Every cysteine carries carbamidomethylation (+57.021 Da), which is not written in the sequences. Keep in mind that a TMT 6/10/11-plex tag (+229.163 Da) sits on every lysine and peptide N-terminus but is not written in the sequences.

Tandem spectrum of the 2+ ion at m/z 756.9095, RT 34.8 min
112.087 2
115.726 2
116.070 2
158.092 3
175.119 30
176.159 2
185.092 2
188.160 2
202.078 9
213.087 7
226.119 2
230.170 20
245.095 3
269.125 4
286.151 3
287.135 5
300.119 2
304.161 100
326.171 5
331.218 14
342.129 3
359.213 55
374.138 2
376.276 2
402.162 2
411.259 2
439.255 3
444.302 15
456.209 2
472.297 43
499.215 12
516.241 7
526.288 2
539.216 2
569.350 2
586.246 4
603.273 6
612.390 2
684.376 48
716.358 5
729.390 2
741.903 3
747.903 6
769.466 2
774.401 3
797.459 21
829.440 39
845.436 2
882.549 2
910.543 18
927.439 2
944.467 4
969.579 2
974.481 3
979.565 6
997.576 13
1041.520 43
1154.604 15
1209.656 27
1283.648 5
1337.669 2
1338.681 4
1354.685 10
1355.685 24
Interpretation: ELPDILSPDER (near certain)
Mods: only the fixed ones
Calculated monoisotopic mass: 1511.8034 Da
Precursor mass error: +0.7 ppm
Intensity explained: 87%
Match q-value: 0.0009
Protein: YokE-like PH domain-containing protein (EU348_15935, A0A411DQD7)
Specificity: one end was not made by the enzyme
Residues the ladder does not order: P8-D9
Peak labels:
175.119	y1
304.161	y2
516.241	y4
603.273	y5
716.358	y6
829.440	y7
944.467	y8
1041.520	y9
1154.604	y10
359.213	b1
472.297	b2
569.350	b3
684.376	b4
797.459	b5
910.543	b6
997.576	b7
1209.656	b9
158.092	y1-NH3
286.151	y2-H2O
287.135	y2-NH3
402.162	y3-NH3
499.215	y4-NH3
586.246	y5-NH3
927.439	y8-NH3
979.565	b7-H2O
331.218	a1
444.302	a2
769.466	a5
882.549	a6
969.579	a7
747.903	p-H2O 2+
185.092	int SP
213.087	int PD
300.119	int SPD
326.171	int LPD
342.129	int PDE
411.259	int ILSP
439.255	int LPDI
526.288	int PDILS
112.087	R-NH3 immonium
230.170	cleaved tag

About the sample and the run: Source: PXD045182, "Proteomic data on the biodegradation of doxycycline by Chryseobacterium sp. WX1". The biological source of the sample is Chryseobacterium sp. P567. The sample: strain: WX1; material: cells; time: 24 h; medium: doxycycline degradation medium. The enzyme used for digestion was trypsin. MS instrument: Orbitrap Exploris 480 | fragmentation: HCD.